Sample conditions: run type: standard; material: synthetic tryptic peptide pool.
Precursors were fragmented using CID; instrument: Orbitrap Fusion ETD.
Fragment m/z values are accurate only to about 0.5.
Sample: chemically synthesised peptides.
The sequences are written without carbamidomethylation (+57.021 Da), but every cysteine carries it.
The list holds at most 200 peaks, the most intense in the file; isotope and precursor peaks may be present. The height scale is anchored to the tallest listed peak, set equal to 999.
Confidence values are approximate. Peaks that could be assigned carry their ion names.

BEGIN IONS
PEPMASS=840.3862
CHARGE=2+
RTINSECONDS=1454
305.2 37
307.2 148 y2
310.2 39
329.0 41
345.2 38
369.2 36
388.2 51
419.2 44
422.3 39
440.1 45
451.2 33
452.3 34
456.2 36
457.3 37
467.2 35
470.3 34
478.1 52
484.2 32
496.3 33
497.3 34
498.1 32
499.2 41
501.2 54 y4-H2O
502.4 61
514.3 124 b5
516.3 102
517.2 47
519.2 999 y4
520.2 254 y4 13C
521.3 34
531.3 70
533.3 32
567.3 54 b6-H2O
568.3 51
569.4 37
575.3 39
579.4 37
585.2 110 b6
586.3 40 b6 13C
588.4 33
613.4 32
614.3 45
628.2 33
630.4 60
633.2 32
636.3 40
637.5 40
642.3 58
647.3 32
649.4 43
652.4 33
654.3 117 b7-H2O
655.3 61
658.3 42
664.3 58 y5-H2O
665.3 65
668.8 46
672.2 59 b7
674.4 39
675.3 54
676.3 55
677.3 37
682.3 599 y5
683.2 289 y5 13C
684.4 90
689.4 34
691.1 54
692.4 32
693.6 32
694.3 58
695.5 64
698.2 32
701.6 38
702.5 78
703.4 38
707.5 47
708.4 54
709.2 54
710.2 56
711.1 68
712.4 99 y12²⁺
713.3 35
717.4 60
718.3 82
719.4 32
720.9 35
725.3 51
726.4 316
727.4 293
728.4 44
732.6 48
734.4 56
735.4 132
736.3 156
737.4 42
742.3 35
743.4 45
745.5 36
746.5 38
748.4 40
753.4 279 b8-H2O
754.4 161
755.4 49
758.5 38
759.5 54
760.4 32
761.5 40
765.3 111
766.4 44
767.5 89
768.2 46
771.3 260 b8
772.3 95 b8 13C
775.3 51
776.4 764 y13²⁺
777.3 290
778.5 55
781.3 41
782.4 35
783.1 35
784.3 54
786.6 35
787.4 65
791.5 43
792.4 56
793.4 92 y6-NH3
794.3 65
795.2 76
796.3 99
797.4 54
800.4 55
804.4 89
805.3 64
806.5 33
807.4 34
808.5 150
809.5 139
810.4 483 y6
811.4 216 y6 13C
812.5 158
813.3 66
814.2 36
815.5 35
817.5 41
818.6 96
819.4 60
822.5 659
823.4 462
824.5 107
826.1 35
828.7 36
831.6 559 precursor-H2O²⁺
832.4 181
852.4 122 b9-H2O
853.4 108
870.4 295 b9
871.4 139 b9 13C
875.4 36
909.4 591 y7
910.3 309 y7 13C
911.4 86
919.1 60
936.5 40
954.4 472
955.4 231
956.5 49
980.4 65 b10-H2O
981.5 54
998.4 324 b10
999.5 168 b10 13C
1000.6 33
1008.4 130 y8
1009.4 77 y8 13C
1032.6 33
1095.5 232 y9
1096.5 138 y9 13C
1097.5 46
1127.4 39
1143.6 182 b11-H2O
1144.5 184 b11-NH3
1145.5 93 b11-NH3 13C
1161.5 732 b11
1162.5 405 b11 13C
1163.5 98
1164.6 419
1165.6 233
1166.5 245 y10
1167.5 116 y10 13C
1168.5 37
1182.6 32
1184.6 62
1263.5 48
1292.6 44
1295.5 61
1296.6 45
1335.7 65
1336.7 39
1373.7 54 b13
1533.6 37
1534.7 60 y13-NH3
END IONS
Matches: {"GAQQEASVVQYPDCK": 0.99}
Elemental formula: C70H110N20O26S; Precursor mass error: -2.5 ppm; Share of listed intensity explained: 48%; Observed mass: 1678.758 Da; Specificity: one end was not made by the enzyme